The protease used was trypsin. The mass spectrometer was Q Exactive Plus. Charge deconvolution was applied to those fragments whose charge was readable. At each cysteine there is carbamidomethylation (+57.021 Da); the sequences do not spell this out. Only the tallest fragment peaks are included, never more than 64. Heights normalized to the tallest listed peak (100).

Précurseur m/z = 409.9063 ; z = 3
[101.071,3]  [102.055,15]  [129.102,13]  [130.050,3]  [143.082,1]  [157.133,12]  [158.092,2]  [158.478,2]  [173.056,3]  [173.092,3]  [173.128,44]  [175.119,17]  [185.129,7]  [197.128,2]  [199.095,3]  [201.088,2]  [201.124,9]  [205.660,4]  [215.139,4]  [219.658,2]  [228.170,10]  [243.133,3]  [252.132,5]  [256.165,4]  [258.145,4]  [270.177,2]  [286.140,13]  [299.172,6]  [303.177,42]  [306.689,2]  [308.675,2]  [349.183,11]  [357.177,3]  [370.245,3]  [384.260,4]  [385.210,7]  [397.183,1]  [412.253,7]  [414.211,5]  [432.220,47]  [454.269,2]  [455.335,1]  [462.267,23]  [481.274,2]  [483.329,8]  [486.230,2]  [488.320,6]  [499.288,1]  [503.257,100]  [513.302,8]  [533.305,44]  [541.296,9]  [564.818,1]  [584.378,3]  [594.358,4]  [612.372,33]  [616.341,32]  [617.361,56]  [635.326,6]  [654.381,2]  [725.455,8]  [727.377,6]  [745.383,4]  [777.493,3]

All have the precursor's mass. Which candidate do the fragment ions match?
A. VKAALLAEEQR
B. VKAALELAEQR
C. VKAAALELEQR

Answer: B, VKAALELAEQR.

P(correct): 0.99
Assigned peaks: imm Q at 101.071, imm E at 102.055, AA internal at 143.082, AL-CO internal at 157.133, y1-NH3 at 158.092, AE-CO internal at 173.092, y1 at 175.119, AL internal at 185.129, AE internal at 201.088, LE-CO internal at 215.139, b2 at 228.170, LE internal at 243.133, y4 2+ at 252.132, AAL internal at 256.165, y2 at 303.177, b6 2+ at 306.689, y5 2+ at 308.675, b4 at 370.245, KAAL internal at 384.260, AALE internal at 385.210, y3-H2O at 414.211, y3 at 432.220, b9-H2O 2+ at 454.269, a5 at 455.335, b5 at 483.329, y4-NH3 at 486.230, y4 at 503.257, y10 2+ at 564.818, a6 at 584.378, b6-H2O at 594.358, b6 at 612.372, y5 at 616.341, b7 at 725.455, y6-H2O at 727.377, y6 at 745.383